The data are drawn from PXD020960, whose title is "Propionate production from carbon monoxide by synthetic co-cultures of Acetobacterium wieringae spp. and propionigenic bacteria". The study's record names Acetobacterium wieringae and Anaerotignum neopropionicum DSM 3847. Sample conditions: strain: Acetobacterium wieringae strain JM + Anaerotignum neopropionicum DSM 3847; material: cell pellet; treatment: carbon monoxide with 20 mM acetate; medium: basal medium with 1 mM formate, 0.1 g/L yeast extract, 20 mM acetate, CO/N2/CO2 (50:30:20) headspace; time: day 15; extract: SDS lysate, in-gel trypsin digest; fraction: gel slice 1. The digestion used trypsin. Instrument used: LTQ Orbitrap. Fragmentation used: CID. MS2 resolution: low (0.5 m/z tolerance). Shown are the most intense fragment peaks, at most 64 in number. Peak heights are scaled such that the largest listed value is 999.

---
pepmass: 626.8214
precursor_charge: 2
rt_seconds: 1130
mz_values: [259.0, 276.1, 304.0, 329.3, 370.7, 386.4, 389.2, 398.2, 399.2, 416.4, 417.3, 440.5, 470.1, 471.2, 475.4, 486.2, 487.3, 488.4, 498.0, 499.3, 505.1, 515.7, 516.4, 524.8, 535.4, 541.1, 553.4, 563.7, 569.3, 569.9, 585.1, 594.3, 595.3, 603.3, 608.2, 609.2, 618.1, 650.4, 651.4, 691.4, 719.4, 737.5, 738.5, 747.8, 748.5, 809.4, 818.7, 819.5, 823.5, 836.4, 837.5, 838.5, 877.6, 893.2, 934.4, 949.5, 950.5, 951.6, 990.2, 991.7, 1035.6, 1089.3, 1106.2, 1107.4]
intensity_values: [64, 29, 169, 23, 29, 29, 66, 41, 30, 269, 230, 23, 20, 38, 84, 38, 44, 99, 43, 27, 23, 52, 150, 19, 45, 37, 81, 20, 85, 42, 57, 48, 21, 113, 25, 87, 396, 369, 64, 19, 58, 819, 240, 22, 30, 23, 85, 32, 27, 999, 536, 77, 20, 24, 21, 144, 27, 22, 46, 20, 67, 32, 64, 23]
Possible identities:
#1 N(+0.98)GMIVSPHPTAK (98%)
Monoisotopic mass: 1251.6282 Da | Share of listed intensity explained: 67% | Bonds covered: 9 of 11 | Protein match: Aldehyde-alcohol dehydrogenase (adhE, A0A136WFY6) | Location: 148-159 | Measured neutral mass: 1251.628 Da | Stretches of unproven order: G2-M3, A11-K12
Marked peaks: 276.1 (a3) | 304.0 (b3) | 389.2 (a4) | 398.2 (y4-H2O) | 416.4 (y4) | 475.4 (y9 2+) | 488.4 (a5) | 499.3 (b5-NH3) | 516.4 (b5) | 535.4 (y5-H2O) | 553.4 (y5) | 569.3 (y11 2+) | 603.3 (b6) | 618.1 (prec-H2O 2+) | 650.4 (y6) | 651.4 (y6 isotope) | 719.4 (y7-H2O) | 737.5 (y7) | 738.5 (y7 isotope) | 836.4 (y8) | 934.4 (b9) | 949.5 (y9) | 950.5 (y9 isotope) | 1035.6 (b10)